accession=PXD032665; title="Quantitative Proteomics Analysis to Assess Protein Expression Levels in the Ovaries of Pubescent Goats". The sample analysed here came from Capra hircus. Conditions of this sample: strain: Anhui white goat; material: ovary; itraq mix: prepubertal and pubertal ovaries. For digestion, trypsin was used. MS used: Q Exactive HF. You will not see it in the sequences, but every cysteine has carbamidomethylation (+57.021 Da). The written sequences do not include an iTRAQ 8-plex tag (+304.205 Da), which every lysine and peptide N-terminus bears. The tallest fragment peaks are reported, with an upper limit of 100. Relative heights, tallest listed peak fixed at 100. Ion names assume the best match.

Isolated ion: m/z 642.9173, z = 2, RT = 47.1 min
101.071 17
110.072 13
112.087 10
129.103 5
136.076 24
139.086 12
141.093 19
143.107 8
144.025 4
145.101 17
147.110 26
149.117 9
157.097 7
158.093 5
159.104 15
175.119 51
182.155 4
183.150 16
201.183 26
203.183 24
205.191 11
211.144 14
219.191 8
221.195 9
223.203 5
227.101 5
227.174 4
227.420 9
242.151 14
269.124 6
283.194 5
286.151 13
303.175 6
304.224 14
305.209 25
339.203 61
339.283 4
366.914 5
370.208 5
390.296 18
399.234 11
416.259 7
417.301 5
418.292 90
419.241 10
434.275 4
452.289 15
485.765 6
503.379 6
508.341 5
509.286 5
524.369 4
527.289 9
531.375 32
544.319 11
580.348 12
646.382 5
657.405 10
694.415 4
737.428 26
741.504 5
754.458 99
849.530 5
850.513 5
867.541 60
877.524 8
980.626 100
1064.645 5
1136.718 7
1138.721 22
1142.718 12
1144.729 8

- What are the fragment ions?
  - 175.119: y1
- 303.175: y2
- 416.259: y3
- 544.319: y4
- 657.405: y5
- 754.458: y6
- 867.541: y7
- 434.275: y7 2+
- 418.292: b1
- 531.375: b2
- 741.504: b4
- 158.093: y1-NH3
- 286.151: y2-NH3
- 399.234: y3-NH3
- 527.289: y4-NH3
- 737.428: y6-NH3
- 850.513: y7-NH3
- 390.296: a1
- 503.379: a2
- 183.150: int IP-CO
- 211.144: int IP
- 242.151: int LQ
- 339.203: int PLQ
- 370.208: int QLQ
- 452.289: int IPLQ
- 580.348: int PLQLQ
- 101.071: imm Q
- 112.087: imm R-NH3

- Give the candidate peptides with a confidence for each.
  IIPLQLQR - 99%

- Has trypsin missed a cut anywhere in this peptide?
  No missed sites.